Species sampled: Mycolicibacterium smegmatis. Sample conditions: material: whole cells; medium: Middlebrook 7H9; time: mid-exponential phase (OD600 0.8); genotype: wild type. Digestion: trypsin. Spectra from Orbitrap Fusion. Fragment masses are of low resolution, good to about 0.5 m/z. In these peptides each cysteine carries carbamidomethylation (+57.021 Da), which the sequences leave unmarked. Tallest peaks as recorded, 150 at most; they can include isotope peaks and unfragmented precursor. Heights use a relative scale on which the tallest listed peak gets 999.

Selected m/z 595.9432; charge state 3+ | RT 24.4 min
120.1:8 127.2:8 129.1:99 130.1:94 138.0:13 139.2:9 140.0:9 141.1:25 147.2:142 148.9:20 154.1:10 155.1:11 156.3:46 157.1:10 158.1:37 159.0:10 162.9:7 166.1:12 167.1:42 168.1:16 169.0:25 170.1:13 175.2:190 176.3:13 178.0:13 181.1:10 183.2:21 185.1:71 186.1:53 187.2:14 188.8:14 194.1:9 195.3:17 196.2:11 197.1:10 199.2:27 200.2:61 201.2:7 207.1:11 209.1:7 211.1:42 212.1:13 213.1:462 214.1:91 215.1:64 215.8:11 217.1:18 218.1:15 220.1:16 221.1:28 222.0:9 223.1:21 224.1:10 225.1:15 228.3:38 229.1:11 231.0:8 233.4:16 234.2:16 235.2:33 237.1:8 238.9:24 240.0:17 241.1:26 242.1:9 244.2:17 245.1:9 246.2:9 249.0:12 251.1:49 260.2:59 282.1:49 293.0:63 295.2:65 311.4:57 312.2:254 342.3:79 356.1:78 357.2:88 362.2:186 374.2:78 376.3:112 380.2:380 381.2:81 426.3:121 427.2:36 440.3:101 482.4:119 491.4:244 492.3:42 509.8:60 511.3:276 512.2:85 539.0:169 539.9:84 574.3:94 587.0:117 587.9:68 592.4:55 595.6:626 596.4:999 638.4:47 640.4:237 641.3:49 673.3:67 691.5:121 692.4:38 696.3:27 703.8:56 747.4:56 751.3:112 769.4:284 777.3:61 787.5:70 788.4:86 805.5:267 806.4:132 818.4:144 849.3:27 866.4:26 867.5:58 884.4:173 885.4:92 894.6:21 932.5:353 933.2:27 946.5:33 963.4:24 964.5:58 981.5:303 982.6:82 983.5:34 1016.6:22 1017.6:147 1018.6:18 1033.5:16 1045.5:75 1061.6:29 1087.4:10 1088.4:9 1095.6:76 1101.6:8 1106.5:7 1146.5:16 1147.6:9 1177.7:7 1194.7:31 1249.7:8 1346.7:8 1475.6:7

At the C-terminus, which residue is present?
Arginine, symbol R.

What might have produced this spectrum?
ELHPDVNPDEEAQHR, very high

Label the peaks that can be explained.
158.1 = y1-NH3 | 175.2 = y1 | 225.1 = b2-H2O | 295.2 = y2-NH3 | 312.2 = y2 | 362.2 = b3-H2O | 380.2 = b3 | 381.2 = b3 13C | 440.3 = y3 | 482.4 = y8-H2O++ | 491.4 = y8++ | 511.3 = y4 | 512.2 = y4 13C | 592.4 = b5 | 638.4 = b11++ | 640.4 = y5 | 641.3 = y5 13C | 673.3 = b6-H2O | 691.5 = b6 | 692.4 = b6 13C | 703.8 = y12++ | 751.3 = y6-H2O | 769.4 = y6 | 805.5 = b7 | 866.4 = y7-H2O | 884.4 = y7 | 885.4 = y7 13C | 964.5 = y8-NH3 | 981.5 = y8 | 982.6 = y8 13C | 1017.6 = b9 | 1018.6 = b9 13C | 1095.6 = y9 | 1146.5 = b10 | 1147.6 = b10 13C | 1346.7 = b12

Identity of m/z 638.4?
m/z 638.4, ion b11++, the first 11 residues (ELHPDVNPDEE), charge 2+.

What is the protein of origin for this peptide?
Chaperone protein DnaJ (dnaJ2, I7GCC0), residues 30 to 44.

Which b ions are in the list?
b3, b5, b6, b7, b9, b10, b11 and b12.

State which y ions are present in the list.
y1, y2, y3, y4, y5, y6, y7, y8, y9 and y12.